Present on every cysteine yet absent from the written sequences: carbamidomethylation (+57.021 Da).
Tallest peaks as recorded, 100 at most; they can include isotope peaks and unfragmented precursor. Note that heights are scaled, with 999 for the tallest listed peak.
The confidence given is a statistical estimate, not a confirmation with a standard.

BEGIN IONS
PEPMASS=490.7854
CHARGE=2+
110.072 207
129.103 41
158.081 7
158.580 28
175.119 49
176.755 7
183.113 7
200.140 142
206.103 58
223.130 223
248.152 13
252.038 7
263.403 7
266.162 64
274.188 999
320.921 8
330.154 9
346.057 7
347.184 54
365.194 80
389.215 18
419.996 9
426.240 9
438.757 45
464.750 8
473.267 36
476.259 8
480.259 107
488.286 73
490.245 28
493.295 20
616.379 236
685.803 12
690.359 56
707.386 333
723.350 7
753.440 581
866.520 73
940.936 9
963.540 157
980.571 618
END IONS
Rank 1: NLHKVDVR (almost certain)
Theoretical neutral mass: 979.5563 Da
Precursor error: -0.1 ppm
Matched intensity: 83%
Bonds covered: 7 of 7
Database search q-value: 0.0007
Source protein: Large ribosomal subunit protein uL4 (rplD, P60725)
Organism: Escherichia coli
Order not shown by the fragments: none
Peak annotations: 110.072 H immonium, 175.119 y1+, 200.140 a2+, 266.162 internal HK, 274.188 y2+, 347.184 b3-H2O+, 365.194 b3+, 389.215 y3+, 476.259 b4-NH3+, 480.259 internal HKVD, 488.286 y4+, 616.379 y5+, 690.359 b6-NH3+, 707.386 b6+, 753.440 y6+, 866.520 y7+, 980.571 p+

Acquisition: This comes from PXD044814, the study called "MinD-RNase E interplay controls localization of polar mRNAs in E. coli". Origin (species): Escherichia coli. The proteins were cleaved with trypsin. The peptides were measured on Q Exactive Plus. Fragment peaks have been charge-reduced to 1+ wherever their charge could be determined.